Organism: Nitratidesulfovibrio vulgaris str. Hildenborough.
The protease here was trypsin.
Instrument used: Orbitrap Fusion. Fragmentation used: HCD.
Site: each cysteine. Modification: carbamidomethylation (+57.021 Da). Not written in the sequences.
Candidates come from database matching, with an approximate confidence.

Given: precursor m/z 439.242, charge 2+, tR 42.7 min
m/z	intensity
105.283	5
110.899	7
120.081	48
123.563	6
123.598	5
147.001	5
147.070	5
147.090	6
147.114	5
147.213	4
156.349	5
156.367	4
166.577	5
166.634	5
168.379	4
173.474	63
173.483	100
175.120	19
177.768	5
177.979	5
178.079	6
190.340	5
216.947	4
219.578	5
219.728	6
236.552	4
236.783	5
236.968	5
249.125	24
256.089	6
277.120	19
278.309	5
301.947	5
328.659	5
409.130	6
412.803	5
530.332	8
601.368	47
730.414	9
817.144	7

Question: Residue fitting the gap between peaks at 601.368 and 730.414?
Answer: A gap of 129.046 fits glutamate (E), residue mass 129.043.

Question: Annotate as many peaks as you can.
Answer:
175.120: y(1) +R
530.332: y(4) +LIE
601.368: y(5) +A
730.414: y(6) +E
277.120: b(2) +FE
249.125: a(2)
120.081: Imm-F

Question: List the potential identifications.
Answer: FEALIER
How sure: secure, 98%

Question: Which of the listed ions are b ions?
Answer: b2.

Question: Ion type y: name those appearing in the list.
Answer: y1, y4, y5 and y6.

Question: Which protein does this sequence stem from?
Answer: HTH merR-type domain-containing protein (DVU_0012, Q72G48), residues 185 to 191.